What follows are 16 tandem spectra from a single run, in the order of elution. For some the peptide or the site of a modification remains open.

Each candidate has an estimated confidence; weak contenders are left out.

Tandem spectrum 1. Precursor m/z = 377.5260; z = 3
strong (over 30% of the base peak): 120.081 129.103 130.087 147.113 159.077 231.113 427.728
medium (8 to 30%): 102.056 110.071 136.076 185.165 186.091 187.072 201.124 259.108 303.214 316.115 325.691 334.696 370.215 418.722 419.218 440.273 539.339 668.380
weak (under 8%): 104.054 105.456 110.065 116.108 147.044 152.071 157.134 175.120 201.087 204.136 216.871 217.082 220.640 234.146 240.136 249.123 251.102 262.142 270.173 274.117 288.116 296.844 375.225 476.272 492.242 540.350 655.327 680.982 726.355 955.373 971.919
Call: EFN(deam)AEVHRK 99%
Chemical formula: C49H75N15O16; Explained intensity: 69%
Assigned peaks: {"147.113": "y1", "303.214": "y2", "440.273": "y3", "220.640": "y3++", "539.339": "y4", "270.173": "y4++", "668.380": "y5", "334.696": "y5++", "370.215": "y6++", "427.728": "y7++", "129.103": "y1-H2O", "130.087": "y1-NH3", "325.691": "y5-H2O++", "418.722": "y7-H2O++", "419.218": "y7-NH3++", "259.108": "b2-H2O", "102.056": "a1", "249.123": "a2", "159.077": "int. N(deam)A-CO", "187.072": "int. N(deam)A", "201.087": "int. AE", "316.115": "int. N(deam)AE", "110.071": "immonium H", "120.081": "immonium F"}

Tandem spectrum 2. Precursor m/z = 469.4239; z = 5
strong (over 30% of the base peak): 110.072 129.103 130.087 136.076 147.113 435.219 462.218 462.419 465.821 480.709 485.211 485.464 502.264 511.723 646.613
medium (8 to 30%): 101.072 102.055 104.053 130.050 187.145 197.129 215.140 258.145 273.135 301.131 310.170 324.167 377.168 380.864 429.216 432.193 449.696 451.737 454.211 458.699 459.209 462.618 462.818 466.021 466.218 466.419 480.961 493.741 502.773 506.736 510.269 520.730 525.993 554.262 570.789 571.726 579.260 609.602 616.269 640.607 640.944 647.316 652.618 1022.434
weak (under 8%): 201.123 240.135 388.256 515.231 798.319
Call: ELERHMEDYHTDRQDIQK 90%
Chemical formula: C97H151N31O35S; Explained intensity: 55%
Assigned peaks: {"147.113": "y1", "388.256": "y3", "451.737": "y7++", "502.264": "y8++", "570.789": "y9++", "380.864": "y9+++", "435.219": "y10+++", "520.730": "b8++", "652.618": "b15+++", "129.103": "y1-H2O", "130.087": "y1-NH3", "258.145": "y2-NH3", "510.269": "b4-H2O", "324.167": "b5-H2O++", "454.211": "b7-H2O++", "1022.434": "b8-H2O", "511.723": "b8-H2O++", "102.055": "a1", "215.140": "a2", "465.821": "prec-H2O^5", "466.021": "prec-NH3^5", "273.135": "int. YH-CO", "301.131": "int. YH", "101.072": "immonium Q", "104.053": "immonium M", "110.072": "immonium H", "136.076": "immonium Y", "466.218": "prec-NH3^5 M+1", "466.419": "prec-NH3^5 M+2"}

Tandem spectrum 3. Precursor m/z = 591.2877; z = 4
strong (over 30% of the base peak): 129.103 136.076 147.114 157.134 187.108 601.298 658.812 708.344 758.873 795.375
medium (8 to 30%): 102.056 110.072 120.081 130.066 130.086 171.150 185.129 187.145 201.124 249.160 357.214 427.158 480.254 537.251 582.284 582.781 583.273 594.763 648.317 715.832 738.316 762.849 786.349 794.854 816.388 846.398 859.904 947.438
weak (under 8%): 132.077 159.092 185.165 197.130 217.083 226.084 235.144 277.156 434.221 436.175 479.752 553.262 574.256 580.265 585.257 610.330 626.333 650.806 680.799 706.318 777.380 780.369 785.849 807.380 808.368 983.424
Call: KVEWTSDTVDNEHMGRRSSK 90%
Chemical formula: C97H156N32O35S; Explained intensity: 44%
Assigned peaks: {"147.114": "y1", "479.752": "y8++", "601.298": "y10++", "658.812": "y11++", "708.344": "y12++", "758.873": "y13++", "816.388": "y14++", "859.904": "y15++", "357.214": "b3", "846.398": "b7", "947.438": "b8", "129.103": "y1-H2O", "130.086": "y1-NH3", "807.380": "y14-H2O++", "626.333": "b5-H2O", "102.056": "immonium E", "110.072": "immonium H", "159.092": "immonium W"}

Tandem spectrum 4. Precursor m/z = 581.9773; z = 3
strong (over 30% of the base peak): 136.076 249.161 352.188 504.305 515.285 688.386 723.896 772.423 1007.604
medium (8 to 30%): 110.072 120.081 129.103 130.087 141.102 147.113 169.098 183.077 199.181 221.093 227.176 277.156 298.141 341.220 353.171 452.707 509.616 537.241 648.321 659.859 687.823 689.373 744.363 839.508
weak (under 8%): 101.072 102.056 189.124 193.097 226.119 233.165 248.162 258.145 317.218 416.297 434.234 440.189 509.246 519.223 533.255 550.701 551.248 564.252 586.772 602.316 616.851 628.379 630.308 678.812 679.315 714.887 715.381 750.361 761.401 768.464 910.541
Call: (ac)-SAPAGSSHPAASARIPPK 99%
Chemical formula: C75H122N24O24; Explained intensity: 52%
Assigned peaks: {"147.113": "y1", "341.220": "y3", "768.464": "y7", "839.508": "y8", "910.541": "y9", "1007.604": "y10", "504.305": "y10++", "659.859": "y13++", "688.386": "y14++", "723.896": "y15++", "772.423": "y16++", "515.285": "y16+++", "298.141": "b3", "129.103": "y1-H2O", "130.087": "y1-NH3", "714.887": "y15-H2O++", "715.381": "y15-NH3++", "183.077": "b2-H2O", "102.056": "a1", "226.119": "int. PAG", "537.241": "int. PAGSSH", "110.072": "immonium H"}

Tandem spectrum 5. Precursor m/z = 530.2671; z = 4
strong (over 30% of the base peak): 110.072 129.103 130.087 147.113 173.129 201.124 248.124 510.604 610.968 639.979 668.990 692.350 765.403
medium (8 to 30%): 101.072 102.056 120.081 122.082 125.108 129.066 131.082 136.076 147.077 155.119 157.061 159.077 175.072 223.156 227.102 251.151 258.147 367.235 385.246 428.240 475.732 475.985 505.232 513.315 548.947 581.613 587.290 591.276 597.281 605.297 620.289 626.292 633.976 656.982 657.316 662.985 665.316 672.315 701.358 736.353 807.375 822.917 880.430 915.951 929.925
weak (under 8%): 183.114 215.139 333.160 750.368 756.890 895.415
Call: LSSADDHRVNSGFGRGLSDK 90%
Chemical formula: C87H140N30O32; Explained intensity: 63%
Assigned peaks: {"147.113": "y1", "765.403": "y14++", "510.604": "y14+++", "822.917": "y15++", "548.947": "y15+++", "880.430": "y16++", "587.290": "y16+++", "915.951": "y17++", "610.968": "y17+++", "639.979": "y18+++", "668.990": "y19+++", "201.124": "b2", "620.289": "b12++", "129.103": "y1-H2O", "130.087": "y1-NH3", "756.890": "y14-NH3++", "183.114": "b2-H2O", "173.129": "a2", "131.082": "int. SA-CO", "147.077": "int. SS-CO", "157.061": "int. SS-H2O", "159.077": "int. SA", "175.072": "int. SS", "258.147": "int. GLS", "110.072": "immonium H", "120.081": "immonium F"}

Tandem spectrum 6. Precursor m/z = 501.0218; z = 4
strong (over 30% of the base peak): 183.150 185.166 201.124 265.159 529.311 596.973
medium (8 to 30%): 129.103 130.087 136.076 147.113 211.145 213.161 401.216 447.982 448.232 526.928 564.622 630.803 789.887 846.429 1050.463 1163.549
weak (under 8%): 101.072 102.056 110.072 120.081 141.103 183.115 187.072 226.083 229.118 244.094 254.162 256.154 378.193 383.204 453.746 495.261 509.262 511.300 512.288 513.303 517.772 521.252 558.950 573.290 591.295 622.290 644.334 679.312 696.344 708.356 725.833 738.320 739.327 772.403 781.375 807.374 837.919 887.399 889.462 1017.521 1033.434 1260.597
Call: VIPLYGRGSTGQQDPREK 99%
Chemical formula: C86H141N27O28; Explained intensity: 71%
Assigned peaks: {"147.113": "y1", "529.311": "y4", "265.159": "y4++", "644.334": "y5", "772.403": "y6", "708.356": "y13++", "789.887": "y14++", "526.928": "y14+++", "846.429": "y15++", "564.622": "y15+++", "596.973": "y16+++", "447.982": "y16++++", "213.161": "b2", "129.103": "y1-H2O", "130.087": "y1-NH3", "511.300": "y4-H2O", "512.288": "y4-NH3", "256.154": "y4-H2O++", "378.193": "y6-NH3++", "521.252": "y9-NH3++", "781.375": "y14-NH3++", "837.919": "y15-NH3++", "185.166": "a2", "183.150": "int. IP-CO", "211.145": "int. IP", "244.094": "int. QD", "254.162": "int. PR", "383.204": "int. PRE", "101.072": "immonium Q", "102.056": "immonium E", "136.076": "immonium Y", "448.232": "y16++++ M+1"}

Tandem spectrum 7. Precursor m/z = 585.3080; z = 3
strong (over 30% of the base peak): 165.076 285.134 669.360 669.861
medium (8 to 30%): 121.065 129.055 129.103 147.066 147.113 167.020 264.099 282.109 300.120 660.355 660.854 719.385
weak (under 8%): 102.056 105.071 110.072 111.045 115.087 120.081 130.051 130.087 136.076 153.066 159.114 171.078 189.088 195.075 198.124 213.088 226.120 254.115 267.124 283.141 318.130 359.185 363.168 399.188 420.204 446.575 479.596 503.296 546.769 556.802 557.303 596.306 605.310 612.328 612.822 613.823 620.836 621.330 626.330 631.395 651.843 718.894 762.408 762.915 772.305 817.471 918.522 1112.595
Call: (ac)-STSVPQGHTWTQRVK 99%
Chemical formula: C76H120N24O24; Explained intensity: 41%
Assigned peaks: {"147.113": "y1", "631.395": "y5", "817.471": "y6", "918.522": "y7", "1112.595": "y9", "556.802": "y9++", "620.836": "y10++", "669.360": "y11++", "718.894": "y12++", "479.596": "y12+++", "762.408": "y13++", "130.051": "b1", "318.130": "b3", "129.103": "y1-H2O", "130.087": "y1-NH3", "612.328": "y10-NH3++", "660.355": "y11-H2O++", "660.854": "y11-NH3++", "213.088": "b2-H2O", "300.120": "b3-H2O", "399.188": "b4-H2O", "102.056": "a1", "283.141": "int. PQG", "420.204": "int. PQGH", "110.072": "immonium H", "557.303": "y9++ M+1", "669.861": "y11++ M+1", "762.915": "y13++ M+1"}

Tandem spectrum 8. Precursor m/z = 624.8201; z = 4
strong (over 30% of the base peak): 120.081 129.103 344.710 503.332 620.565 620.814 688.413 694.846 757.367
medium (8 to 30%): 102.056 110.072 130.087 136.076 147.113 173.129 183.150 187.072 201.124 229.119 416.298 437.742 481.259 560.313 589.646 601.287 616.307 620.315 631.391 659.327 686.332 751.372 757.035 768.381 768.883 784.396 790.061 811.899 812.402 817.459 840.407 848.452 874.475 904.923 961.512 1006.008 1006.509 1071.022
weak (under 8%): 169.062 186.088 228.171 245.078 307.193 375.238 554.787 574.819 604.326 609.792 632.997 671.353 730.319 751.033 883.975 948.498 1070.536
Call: KVEEDEAGGRFVAFSGEGQSLRK 99%
Chemical formula: C107H170N32O37; Explained intensity: 86%
Assigned peaks: {"147.113": "y1", "416.298": "y3", "503.332": "y4", "631.391": "y5", "688.413": "y6", "344.710": "y6++", "817.459": "y7", "874.475": "y8", "437.742": "y8++", "961.512": "y9", "481.259": "y9++", "554.787": "y10++", "848.452": "y16++", "883.975": "y17++", "589.646": "y17+++", "948.498": "y18++", "1006.008": "y19++", "1070.536": "y20++", "757.035": "y21+++", "790.061": "y22+++", "228.171": "b2", "601.287": "b5", "730.319": "b6", "609.792": "b11++", "659.327": "b12++", "694.846": "b13++", "768.381": "b14++", "811.899": "b15++", "840.407": "b16++", "904.923": "b17++", "129.103": "y1-H2O", "130.087": "y1-NH3", "307.193": "y5-H2O++", "686.332": "b13-NH3++", "620.315": "prec-H2O++++", "620.565": "prec-NH3++++", "169.062": "int. GE-H2O", "173.129": "int. SL-CO", "186.088": "int. GQ", "187.072": "int. GE", "201.124": "int. SL", "229.119": "int. VE", "245.078": "int. ED", "102.056": "immonium E", "120.081": "immonium F", "620.814": "prec-NH3++++ M+1", "757.367": "y21+++ M+1", "768.883": "b14++ M+1", "812.402": "b15++ M+1", "1006.509": "y19++ M+1"}

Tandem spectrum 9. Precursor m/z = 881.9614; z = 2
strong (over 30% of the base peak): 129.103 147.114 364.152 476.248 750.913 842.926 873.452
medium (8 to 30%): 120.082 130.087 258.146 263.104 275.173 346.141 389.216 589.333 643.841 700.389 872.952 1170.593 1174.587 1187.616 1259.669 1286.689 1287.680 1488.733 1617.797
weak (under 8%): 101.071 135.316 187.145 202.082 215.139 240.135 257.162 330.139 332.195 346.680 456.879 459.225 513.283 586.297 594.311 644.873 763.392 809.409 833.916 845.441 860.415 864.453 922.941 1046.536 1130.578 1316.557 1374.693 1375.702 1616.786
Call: FDTLVGERGAQLSGGQK 99%
Chemical formula: C75H123N23O26; Explained intensity: 83%
Assigned peaks: {"147.114": "y1", "275.173": "y2", "332.195": "y3", "389.216": "y4", "476.248": "y5", "589.333": "y6", "845.441": "y9", "1130.578": "y11", "1187.616": "y12", "594.311": "y12++", "1286.689": "y13", "643.841": "y13++", "700.389": "y14++", "750.913": "y15++", "263.104": "b2", "364.152": "b3", "1046.536": "b10", "1174.587": "b11", "1287.680": "b12", "1374.693": "b13", "1488.733": "b15", "1616.786": "b16", "129.103": "y1-H2O", "130.087": "y1-NH3", "257.162": "y2-H2O", "258.146": "y2-NH3", "1170.593": "y12-NH3", "346.141": "b3-H2O", "459.225": "b4-H2O", "872.952": "prec-H2O++", "873.452": "prec-NH3++", "187.145": "int. TL-CO", "202.082": "int. SGG", "215.139": "int. TL", "330.139": "int. SGGQ", "101.071": "immonium Q", "120.082": "immonium F", "1375.702": "b13 M+1", "1617.797": "b16 M+1"}

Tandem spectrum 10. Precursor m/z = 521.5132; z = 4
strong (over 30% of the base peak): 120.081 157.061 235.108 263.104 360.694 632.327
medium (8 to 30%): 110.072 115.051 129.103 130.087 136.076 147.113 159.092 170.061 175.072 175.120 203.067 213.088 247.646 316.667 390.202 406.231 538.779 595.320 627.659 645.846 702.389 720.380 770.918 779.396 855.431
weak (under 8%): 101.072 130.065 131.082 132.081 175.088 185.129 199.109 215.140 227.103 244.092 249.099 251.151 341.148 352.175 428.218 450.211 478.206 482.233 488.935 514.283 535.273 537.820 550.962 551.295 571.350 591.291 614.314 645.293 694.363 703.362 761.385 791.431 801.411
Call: SDPN(deam)QHLTIIQDPEYRR 70%; alternatively SDPNQ(deam)HLTIIQDPEYRR 25%
Too few site-determining ions to place the modification firmly.
Assigned peaks for the leading candidate: {"175.120": "y1", "247.646": "y3++", "720.380": "y5", "360.694": "y5++", "482.233": "y7++", "538.779": "y8++", "595.320": "y9++", "645.846": "y10++", "702.389": "y11++", "770.918": "y12++", "514.283": "y12+++", "627.659": "y15+++", "203.067": "b2", "175.072": "a2", "341.148": "int. PN(deam)Q", "478.206": "int. PN(deam)QH", "591.291": "int. PN(deam)QHL", "101.072": "immonium Q", "110.072": "immonium H", "136.076": "immonium Y"}

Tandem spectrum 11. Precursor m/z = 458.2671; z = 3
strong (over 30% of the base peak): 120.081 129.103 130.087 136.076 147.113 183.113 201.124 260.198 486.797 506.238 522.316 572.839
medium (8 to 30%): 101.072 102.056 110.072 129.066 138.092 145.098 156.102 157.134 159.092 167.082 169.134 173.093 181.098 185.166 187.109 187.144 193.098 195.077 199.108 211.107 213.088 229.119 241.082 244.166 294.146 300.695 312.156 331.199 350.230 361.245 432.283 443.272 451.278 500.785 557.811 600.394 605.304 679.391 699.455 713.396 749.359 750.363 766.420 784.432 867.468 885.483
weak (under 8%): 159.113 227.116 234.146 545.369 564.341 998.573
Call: EVTAAREALATLK 99%
Chemical formula: C59H105N17O20; Explained intensity: 44%
Assigned peaks: {"147.113": "y1", "260.198": "y2", "361.245": "y3", "432.283": "y4", "545.369": "y5", "451.278": "y8++", "486.797": "y9++", "522.316": "y10++", "572.839": "y11++", "229.119": "b2", "129.103": "y1-H2O", "130.087": "y1-NH3", "211.107": "b2-H2O", "312.156": "b3-H2O", "102.056": "a1", "201.124": "a2"}

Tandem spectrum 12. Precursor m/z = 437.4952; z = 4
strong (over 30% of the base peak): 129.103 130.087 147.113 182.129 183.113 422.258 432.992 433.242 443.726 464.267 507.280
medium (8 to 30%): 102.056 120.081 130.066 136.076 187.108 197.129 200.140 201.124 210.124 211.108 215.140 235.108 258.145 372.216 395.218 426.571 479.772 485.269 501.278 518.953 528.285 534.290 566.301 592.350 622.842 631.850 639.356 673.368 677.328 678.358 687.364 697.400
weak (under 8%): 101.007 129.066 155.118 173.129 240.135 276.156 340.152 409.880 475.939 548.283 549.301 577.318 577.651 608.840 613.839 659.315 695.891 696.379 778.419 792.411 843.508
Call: QVELYRN(deam)GQRLLEK 99%
Chemical formula: C76H127N23O24; Explained intensity: 59%
Assigned peaks: {"147.113": "y1", "276.156": "y2", "843.508": "y7", "422.258": "y7++", "479.772": "y8++", "372.216": "y9+++", "639.356": "y10++", "426.571": "y10+++", "695.891": "y11++", "464.267": "y11+++", "507.280": "y12+++", "395.218": "b6++", "534.290": "b13+++", "129.103": "y1-H2O", "130.087": "y1-NH3", "258.145": "y2-H2O", "210.124": "b2-H2O", "211.108": "b2-NH3", "340.152": "b3-NH3", "443.726": "b7-H2O++", "792.411": "b13-NH3++", "200.140": "a2", "432.992": "prec-H2O++++", "433.242": "prec-NH3++++", "548.283": "int. LYRN(deam)", "102.056": "immonium E", "136.076": "immonium Y"}

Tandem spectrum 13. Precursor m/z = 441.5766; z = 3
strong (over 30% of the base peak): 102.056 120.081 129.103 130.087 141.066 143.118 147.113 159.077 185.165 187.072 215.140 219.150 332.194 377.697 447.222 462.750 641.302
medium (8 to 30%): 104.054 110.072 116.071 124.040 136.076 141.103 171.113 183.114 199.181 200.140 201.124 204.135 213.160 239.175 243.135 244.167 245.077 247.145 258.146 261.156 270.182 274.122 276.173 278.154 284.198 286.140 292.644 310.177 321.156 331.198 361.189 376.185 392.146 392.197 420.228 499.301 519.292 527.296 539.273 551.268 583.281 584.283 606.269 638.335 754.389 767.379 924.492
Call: GEVLGLLGHN(deam)GAGK 90%; alternatively GEVIGLLGHN(deam)GAGK 5%
The sequence fits with Ile and with Leu.
Chemical formula: C57H95N17O19; Explained intensity: 59%
Assigned peaks for the leading candidate: {"147.113": "y1", "204.135": "y2", "332.194": "y4", "447.222": "y5", "584.283": "y6", "292.644": "y6++", "641.302": "y7", "321.156": "y7++", "754.389": "y8", "377.697": "y8++", "924.492": "y10", "462.750": "y10++", "519.292": "y11++", "187.072": "b2", "286.140": "b3", "129.103": "y1-H2O", "130.087": "y1-NH3", "159.077": "a2", "258.146": "a3", "143.118": "int. LG-CO", "171.113": "int. LG", "185.165": "int. VL-CO", "213.160": "int. VL", "270.182": "int. VLG", "284.198": "int. LGL", "102.056": "immonium E", "110.072": "immonium H"}

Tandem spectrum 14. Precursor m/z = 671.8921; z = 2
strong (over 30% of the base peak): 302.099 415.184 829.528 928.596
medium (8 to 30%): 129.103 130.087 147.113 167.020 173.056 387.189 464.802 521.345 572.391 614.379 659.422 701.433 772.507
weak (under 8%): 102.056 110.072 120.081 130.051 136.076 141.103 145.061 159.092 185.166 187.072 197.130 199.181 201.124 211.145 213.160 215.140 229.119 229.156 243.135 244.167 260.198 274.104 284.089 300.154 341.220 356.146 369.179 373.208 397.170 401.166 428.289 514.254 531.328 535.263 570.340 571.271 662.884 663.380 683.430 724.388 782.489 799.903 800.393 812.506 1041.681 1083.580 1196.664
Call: DGEIVGLSGRVLK 99%
Chemical formula: C58H103N17O19; Explained intensity: 81%
Assigned peaks: {"147.113": "y1", "260.198": "y2", "572.391": "y5", "659.422": "y6", "772.507": "y7", "829.528": "y8", "928.596": "y9", "464.802": "y9++", "1041.681": "y10", "521.345": "y10++", "614.379": "y12++", "173.056": "b2", "302.099": "b3", "415.184": "b4", "514.254": "b5", "571.271": "b6", "1083.580": "b11", "1196.664": "b12", "129.103": "y1-H2O", "130.087": "y1-NH3", "812.506": "y8-NH3", "284.089": "b3-H2O", "397.170": "b4-H2O", "145.061": "a2", "274.104": "a3", "387.189": "a4", "662.884": "prec-H2O++", "663.380": "prec-NH3++", "185.166": "int. IV-CO", "187.072": "int. GE", "201.124": "int. LS", "213.160": "int. IV", "215.140": "int. EI-CO", "243.135": "int. EI", "300.154": "int. GEI", "102.056": "immonium E"}

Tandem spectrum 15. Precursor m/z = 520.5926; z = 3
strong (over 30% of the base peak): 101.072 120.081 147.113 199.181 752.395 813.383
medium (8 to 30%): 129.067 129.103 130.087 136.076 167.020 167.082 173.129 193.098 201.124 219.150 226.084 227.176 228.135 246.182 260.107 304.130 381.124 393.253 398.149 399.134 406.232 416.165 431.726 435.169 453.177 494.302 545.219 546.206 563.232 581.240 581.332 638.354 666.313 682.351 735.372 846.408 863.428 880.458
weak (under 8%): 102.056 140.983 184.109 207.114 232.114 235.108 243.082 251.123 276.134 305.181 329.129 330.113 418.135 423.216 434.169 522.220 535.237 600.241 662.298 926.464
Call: QMSSFVQNGSTFVK 99%
Chemical formula: C68H106N18O22S; Explained intensity: 52%
Assigned peaks: {"147.113": "y1", "246.182": "y2", "393.253": "y3", "494.302": "y4", "581.332": "y5", "638.354": "y6", "752.395": "y7", "880.458": "y8", "260.107": "b2", "434.169": "b4", "581.240": "b5", "129.103": "y1-H2O", "130.087": "y1-NH3", "735.372": "y7-NH3", "863.428": "y8-NH3", "431.726": "y8-H2O++", "243.082": "b2-NH3", "329.129": "b3-H2O", "330.113": "b3-NH3", "416.165": "b4-H2O", "563.232": "b5-H2O", "662.298": "b6-H2O", "101.072": "a1", "232.114": "a2", "207.114": "int. SF-CO", "228.135": "int. VQ", "235.108": "int. SF", "120.081": "immonium F"}
Probably co-isolated: LLFMETSAK, 2+, precursor 520.28. Ions: b2 227.176, y3 305.181, y4 406.232, y6 666.313, y7 813.383, y8 926.464

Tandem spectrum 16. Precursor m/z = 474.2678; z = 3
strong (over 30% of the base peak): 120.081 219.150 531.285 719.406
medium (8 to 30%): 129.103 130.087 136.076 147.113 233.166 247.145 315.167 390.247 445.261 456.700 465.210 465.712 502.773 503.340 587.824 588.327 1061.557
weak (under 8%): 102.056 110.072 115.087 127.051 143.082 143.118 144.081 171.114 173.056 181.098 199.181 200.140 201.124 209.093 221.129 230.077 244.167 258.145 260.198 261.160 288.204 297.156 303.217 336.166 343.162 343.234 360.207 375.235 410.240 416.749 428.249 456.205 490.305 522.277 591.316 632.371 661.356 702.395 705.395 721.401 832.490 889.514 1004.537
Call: VFLGN(deam)GISELSRK 99%
Chemical formula: C63H105N17O20; Explained intensity: 75%
Assigned peaks: {"147.113": "y1", "303.217": "y2", "390.247": "y3", "632.371": "y5", "719.406": "y6", "360.207": "y6++", "832.490": "y7", "416.749": "y7++", "889.514": "y8", "445.261": "y8++", "1004.537": "y9", "502.773": "y9++", "1061.557": "y10", "531.285": "y10++", "587.824": "y11++", "661.356": "y12++", "247.145": "b2", "129.103": "y1-H2O", "130.087": "y1-NH3", "522.277": "y10-H2O++", "219.150": "a2", "143.118": "int. LG-CO", "171.114": "int. LG", "173.056": "int. GN(deam)", "201.124": "int. IS", "230.077": "int. GN(deam)G", "233.166": "int. FL-CO", "258.145": "int. GIS", "261.160": "int. FL", "343.162": "int. LGN(deam)G", "102.056": "immonium E", "120.081": "immonium F", "588.327": "y11++ M+1"}

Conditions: Derived from Homo sapiens. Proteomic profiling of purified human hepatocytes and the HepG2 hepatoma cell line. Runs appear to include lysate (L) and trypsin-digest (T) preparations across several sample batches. Protease: trypsin. Precursors were fragmented using HCD.